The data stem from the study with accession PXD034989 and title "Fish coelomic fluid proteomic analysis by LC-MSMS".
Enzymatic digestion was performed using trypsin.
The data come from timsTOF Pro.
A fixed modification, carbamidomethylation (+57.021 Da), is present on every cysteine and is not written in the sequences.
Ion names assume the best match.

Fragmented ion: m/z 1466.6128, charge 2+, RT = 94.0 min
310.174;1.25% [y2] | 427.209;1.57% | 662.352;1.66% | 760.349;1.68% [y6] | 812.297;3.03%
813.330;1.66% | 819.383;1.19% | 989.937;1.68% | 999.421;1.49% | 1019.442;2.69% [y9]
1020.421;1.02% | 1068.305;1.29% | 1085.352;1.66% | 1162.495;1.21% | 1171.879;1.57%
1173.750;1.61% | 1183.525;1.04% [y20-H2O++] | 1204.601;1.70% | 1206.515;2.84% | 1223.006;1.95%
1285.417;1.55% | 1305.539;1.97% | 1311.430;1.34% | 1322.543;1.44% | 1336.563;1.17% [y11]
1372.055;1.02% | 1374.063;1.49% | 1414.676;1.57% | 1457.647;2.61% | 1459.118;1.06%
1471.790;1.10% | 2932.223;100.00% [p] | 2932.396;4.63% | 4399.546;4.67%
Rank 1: TWM(+15.99)GGFDSVQEGVWMWSDGSTFDYK (0.55); else TWMGGFDSVQEGVWM(+15.99)WSDGSTFDYK (0.05)
Neutral mass: 2931.211 Da